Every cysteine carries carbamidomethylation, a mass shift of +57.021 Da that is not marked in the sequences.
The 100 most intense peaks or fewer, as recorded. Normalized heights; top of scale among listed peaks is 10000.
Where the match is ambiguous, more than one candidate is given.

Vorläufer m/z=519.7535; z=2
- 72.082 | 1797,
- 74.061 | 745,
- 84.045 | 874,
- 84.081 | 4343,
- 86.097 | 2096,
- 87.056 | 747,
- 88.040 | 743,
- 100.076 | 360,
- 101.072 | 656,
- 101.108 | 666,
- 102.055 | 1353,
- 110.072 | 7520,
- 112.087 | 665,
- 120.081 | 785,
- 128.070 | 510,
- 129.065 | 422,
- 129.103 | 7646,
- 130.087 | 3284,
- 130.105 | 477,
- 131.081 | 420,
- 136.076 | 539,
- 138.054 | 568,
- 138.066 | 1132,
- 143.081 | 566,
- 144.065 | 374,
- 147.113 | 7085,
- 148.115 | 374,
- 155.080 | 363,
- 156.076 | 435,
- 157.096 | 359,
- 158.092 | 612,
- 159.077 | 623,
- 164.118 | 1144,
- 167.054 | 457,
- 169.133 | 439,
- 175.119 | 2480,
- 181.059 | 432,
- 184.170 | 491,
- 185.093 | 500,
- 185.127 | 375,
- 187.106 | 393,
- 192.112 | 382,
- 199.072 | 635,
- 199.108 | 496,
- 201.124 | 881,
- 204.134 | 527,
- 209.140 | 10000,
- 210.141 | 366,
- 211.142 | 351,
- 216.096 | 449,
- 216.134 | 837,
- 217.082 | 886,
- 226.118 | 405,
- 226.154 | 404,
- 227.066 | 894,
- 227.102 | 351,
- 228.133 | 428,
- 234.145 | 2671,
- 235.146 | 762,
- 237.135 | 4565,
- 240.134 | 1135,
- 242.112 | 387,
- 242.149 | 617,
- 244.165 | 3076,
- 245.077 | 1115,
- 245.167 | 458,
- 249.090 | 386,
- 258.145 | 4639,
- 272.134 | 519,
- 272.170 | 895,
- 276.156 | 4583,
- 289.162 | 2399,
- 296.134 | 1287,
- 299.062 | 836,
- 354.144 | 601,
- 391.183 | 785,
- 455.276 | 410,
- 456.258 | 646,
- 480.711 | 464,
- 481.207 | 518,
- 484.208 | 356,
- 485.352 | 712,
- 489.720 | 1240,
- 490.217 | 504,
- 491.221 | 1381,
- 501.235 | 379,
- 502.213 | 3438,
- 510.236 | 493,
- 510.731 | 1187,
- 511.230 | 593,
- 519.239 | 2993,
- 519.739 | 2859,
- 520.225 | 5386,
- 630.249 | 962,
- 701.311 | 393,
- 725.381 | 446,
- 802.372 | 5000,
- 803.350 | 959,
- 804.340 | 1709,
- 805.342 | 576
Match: HVPVDSDNR [95%]
Modifications: none | Precursor mass error: +3.3 ppm | Matched intensity: 28% | Bonds covered: 4 of 8 | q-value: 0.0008 | Measured neutral mass: 1037.492 Da | Residues the ladder does not order: H1-V2, P3-D5, S6-D7
Explained peaks: Imm-V at 72.082, Imm-N at 87.056, Imm-D at 88.040, Imm-H at 110.072, Imm-R-NH3 at 112.087, y1-NH3 at 158.092, y1 at 175.119, a2 at 209.140, a2 13C at 210.141, b2 at 237.135, y2-NH3 at 272.134, y2 at 289.162, y4 at 491.221, y7 at 802.372

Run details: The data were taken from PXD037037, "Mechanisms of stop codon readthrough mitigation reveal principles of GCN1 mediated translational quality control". Organisms in this study: Caenorhabditis elegans and Homo sapiens. Protease for the digest: trypsin. Note that the data were acquired on Q Exactive HF with HCD fragmentation.